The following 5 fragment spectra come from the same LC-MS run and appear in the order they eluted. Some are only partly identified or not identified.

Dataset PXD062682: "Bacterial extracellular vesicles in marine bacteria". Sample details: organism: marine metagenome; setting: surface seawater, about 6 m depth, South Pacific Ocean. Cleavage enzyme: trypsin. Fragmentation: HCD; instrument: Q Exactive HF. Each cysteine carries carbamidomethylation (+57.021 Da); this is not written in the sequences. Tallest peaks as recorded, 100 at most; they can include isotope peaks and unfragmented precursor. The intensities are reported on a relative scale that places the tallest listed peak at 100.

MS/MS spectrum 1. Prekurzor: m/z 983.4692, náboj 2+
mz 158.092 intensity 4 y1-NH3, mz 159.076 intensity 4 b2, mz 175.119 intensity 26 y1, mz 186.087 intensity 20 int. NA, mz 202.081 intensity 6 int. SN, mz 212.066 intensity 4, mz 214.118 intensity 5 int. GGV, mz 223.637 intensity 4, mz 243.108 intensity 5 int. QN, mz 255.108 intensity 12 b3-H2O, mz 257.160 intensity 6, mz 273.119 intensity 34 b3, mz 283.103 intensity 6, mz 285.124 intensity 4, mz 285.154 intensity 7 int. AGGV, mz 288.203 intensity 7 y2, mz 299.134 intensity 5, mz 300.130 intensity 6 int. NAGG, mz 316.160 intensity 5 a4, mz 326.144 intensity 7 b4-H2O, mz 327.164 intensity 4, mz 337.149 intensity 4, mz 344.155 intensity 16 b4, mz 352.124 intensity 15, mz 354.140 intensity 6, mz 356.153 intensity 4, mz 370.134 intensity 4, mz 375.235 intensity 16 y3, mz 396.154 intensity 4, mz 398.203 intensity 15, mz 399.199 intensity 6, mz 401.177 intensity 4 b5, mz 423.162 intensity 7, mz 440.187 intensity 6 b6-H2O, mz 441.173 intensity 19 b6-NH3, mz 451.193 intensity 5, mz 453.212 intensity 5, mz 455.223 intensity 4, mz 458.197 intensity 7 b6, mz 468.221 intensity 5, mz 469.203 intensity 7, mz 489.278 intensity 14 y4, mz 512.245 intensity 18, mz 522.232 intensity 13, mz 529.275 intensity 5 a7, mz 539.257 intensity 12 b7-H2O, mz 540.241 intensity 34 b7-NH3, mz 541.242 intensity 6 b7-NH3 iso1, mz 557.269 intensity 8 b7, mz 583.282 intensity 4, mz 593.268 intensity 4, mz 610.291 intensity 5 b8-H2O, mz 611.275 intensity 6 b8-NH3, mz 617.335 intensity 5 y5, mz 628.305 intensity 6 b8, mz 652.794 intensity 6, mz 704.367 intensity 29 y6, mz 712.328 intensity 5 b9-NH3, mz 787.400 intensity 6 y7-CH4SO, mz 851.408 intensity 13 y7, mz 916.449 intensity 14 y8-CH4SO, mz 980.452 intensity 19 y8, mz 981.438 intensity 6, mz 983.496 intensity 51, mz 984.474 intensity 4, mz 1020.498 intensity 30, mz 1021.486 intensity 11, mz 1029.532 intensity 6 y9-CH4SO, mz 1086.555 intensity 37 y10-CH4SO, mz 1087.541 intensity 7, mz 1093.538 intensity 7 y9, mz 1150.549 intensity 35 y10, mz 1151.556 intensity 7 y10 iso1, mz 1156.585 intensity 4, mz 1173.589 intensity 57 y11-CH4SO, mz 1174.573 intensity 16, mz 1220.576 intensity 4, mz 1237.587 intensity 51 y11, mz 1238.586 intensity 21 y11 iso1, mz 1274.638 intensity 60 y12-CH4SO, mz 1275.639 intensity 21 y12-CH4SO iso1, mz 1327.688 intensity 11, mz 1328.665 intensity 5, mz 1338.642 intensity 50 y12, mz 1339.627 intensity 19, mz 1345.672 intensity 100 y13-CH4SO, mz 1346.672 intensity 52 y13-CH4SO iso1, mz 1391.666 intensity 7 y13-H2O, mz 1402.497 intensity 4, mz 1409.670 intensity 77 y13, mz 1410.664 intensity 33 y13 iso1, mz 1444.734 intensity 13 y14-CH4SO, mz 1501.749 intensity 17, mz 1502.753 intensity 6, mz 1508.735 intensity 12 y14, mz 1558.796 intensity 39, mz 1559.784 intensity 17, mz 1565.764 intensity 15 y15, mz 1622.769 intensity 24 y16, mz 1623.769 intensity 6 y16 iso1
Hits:
- ASNAGGVATSGLEM(+15.99)SQNSLR (99%)
Modifications: oxidation on M14
Error: +0.9 ppm
Precursor neutral mass: 1964.924 Da

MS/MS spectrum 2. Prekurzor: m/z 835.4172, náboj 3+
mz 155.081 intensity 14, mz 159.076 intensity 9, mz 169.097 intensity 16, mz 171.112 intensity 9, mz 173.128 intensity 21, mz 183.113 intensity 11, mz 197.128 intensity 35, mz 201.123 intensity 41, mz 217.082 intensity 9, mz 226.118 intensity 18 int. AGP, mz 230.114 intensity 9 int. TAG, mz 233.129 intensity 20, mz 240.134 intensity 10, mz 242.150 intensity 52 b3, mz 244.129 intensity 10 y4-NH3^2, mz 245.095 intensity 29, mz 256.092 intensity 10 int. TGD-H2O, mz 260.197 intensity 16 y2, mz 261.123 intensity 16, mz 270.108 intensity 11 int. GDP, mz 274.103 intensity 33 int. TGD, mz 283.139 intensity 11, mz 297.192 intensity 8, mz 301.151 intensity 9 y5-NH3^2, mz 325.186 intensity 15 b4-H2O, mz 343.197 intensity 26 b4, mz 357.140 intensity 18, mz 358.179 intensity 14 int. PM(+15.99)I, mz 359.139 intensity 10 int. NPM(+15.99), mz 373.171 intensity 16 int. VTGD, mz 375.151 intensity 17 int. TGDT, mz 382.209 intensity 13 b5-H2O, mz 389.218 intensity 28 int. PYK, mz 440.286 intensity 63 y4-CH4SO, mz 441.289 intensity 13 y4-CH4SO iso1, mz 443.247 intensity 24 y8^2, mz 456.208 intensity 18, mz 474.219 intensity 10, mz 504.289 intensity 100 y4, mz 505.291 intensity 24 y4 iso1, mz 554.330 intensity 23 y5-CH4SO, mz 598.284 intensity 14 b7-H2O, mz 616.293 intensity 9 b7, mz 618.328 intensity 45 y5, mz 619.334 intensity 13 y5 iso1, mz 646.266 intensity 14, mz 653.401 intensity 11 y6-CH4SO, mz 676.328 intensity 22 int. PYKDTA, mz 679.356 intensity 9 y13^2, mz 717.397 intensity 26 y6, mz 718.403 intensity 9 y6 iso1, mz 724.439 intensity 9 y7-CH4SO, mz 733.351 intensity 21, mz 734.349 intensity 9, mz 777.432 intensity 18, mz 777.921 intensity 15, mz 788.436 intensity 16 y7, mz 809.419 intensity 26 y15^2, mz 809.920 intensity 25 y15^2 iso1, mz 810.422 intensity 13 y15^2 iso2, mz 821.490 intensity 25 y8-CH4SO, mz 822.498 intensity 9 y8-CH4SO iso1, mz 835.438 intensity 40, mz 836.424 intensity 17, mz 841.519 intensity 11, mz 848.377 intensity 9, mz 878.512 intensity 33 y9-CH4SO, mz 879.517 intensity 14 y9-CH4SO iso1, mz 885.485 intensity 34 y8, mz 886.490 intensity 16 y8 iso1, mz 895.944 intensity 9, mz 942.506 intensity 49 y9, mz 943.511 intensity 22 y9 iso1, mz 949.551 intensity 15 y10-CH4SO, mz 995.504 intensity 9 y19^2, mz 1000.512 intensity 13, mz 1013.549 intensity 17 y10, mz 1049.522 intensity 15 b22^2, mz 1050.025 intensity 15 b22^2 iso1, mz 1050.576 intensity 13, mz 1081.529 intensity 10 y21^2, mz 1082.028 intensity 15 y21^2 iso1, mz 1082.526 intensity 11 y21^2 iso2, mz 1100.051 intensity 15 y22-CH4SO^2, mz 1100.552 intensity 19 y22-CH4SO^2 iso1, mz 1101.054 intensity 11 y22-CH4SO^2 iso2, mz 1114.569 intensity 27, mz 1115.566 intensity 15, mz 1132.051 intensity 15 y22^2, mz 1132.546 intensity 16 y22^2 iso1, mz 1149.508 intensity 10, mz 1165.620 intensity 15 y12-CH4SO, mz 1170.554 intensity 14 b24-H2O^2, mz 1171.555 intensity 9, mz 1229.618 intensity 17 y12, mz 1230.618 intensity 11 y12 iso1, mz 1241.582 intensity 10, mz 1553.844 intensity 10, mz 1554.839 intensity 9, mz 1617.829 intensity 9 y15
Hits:
- AAVTGDTVGDPYKDTAGPAVNPM(+15.99)IK (99%)
Modifications: oxidation on M23
Error: +1.3 ppm
Precursor neutral mass: 2503.230 Da

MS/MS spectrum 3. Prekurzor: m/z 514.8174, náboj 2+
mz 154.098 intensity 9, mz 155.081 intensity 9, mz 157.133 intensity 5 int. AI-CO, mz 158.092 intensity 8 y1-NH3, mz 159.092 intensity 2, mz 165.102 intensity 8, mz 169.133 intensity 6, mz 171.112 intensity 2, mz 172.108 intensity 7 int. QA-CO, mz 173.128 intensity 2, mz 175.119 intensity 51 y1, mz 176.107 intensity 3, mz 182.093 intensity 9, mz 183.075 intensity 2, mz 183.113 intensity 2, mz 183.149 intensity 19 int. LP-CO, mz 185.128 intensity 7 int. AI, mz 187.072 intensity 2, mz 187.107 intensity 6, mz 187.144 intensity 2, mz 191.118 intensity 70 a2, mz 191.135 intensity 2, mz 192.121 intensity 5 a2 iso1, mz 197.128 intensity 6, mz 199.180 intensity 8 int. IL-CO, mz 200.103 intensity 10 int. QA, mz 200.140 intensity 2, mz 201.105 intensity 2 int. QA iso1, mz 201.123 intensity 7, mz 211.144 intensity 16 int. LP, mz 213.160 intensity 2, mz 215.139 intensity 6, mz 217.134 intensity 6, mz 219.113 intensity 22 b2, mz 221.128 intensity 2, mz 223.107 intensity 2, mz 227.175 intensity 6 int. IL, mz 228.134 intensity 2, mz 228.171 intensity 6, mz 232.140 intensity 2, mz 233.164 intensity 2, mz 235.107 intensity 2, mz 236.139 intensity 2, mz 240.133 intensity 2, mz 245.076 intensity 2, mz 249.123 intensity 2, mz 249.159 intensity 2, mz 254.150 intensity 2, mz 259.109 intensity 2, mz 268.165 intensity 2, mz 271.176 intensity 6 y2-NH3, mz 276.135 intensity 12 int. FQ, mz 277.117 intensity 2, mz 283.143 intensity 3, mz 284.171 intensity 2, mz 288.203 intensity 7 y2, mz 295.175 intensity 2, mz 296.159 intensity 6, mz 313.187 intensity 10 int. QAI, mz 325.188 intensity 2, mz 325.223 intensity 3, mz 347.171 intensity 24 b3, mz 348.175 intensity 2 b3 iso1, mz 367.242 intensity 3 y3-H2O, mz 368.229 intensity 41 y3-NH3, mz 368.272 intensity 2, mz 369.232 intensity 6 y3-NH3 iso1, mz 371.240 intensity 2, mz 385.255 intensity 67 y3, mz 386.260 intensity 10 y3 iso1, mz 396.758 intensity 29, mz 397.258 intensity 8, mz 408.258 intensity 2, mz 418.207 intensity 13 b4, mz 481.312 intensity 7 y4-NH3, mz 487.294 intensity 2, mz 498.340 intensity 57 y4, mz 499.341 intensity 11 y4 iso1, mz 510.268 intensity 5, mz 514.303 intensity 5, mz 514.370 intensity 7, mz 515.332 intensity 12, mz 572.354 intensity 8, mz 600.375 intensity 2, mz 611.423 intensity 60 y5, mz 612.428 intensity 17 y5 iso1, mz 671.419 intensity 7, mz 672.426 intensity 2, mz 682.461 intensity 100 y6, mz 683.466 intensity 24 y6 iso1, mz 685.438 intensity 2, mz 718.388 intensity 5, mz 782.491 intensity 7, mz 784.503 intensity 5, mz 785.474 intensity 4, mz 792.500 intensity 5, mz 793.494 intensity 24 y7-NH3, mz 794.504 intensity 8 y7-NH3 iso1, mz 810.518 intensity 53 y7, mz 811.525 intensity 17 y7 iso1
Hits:
- AFQAILPLR (99%)
Modifications: none
Error: +2.3 ppm
Precursor neutral mass: 1027.620 Da

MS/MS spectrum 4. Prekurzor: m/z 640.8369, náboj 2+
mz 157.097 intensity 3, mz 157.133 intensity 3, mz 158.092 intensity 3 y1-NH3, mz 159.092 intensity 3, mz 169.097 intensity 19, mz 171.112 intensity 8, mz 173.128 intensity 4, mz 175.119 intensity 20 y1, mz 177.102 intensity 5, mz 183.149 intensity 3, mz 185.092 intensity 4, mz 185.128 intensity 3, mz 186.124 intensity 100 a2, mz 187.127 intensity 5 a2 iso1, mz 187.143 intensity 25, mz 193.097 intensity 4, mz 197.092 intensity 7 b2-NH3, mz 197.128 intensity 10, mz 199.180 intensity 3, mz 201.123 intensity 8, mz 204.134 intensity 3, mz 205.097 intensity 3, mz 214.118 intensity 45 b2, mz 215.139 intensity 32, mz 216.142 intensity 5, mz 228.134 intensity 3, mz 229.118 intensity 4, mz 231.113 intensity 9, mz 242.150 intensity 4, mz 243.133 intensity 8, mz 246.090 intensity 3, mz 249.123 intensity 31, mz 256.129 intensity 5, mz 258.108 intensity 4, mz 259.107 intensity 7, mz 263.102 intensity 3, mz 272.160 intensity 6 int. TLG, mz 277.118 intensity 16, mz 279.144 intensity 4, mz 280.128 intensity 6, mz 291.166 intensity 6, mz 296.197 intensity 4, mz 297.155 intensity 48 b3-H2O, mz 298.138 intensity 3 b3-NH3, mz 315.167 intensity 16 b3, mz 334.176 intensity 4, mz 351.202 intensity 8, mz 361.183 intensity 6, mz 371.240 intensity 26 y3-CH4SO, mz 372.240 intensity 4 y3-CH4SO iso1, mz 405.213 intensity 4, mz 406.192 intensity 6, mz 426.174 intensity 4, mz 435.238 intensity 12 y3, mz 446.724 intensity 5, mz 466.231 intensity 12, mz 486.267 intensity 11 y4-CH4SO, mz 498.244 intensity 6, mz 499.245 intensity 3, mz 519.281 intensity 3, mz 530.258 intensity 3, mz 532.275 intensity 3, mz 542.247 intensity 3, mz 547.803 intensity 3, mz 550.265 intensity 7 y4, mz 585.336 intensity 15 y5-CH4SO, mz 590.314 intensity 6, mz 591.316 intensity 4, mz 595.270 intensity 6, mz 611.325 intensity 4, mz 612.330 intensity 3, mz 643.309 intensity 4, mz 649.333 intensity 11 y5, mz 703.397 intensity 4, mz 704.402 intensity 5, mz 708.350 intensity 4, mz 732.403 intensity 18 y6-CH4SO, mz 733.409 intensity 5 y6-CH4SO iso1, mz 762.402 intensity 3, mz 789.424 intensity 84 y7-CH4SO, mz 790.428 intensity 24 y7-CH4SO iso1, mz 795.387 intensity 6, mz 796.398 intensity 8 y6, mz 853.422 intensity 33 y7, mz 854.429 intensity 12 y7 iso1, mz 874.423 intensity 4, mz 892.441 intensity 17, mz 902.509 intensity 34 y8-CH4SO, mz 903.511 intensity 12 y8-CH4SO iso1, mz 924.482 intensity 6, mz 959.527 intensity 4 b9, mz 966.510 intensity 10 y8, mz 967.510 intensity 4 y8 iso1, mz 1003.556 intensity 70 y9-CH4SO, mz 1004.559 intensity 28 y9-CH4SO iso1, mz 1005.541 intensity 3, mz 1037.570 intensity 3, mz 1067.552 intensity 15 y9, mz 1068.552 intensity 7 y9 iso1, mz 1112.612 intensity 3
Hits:
- NVTLGFVDLM(+15.99)R (99%)
Modifications: oxidation on M10
Error: -0.2 ppm
Precursor neutral mass: 1279.659 Da

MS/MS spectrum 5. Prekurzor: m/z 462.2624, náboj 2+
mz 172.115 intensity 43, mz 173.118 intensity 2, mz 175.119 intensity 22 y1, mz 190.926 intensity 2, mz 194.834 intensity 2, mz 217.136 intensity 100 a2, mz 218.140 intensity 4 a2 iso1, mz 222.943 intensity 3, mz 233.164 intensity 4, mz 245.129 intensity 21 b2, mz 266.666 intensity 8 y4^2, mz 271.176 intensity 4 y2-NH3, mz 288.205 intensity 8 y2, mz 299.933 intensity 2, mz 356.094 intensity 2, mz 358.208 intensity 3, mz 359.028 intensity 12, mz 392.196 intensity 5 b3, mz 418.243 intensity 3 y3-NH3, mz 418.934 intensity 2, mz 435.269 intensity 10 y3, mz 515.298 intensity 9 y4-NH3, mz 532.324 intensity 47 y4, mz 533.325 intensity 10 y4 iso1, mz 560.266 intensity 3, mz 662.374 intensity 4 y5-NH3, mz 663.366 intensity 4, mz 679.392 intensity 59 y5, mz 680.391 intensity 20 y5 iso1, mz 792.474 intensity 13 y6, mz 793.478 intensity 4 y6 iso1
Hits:
- MLFPFLR (50%)
- MIFPFLR (50%)
The I/L forms fit the peaks equally well.
Precursor neutral mass: 922.510 Da